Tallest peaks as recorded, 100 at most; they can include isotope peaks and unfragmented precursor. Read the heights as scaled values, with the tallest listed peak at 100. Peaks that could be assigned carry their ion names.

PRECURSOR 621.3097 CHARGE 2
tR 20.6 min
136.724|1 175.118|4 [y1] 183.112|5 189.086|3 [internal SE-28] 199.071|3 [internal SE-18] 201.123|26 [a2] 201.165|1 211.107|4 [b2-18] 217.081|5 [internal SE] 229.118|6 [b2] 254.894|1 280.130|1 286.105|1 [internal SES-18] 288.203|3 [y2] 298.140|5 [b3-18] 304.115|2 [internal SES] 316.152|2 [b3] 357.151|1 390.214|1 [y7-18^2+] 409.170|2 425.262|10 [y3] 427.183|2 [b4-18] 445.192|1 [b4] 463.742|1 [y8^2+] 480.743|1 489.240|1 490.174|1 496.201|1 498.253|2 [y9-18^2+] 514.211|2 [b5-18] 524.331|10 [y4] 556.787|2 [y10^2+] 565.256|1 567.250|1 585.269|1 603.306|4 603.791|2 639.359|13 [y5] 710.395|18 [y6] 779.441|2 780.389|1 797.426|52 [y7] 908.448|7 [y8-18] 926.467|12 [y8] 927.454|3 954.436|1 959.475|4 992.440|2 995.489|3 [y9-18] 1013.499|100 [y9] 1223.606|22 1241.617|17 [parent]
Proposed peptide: EVSESADVHLR [secure]
Monoisotopic mass: 1240.6048 Da; Precursor error: +0.1 ppm; Protein match: AMP deaminase (AMPdeam, D0IQK3); Position in protein: 202-212

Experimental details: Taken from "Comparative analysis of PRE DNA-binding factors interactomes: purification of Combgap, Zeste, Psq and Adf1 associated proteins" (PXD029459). The sample was sourced from Drosophila melanogaster. The enzyme used for digestion was trypsin. Run on Orbitrap Fusion Lumos.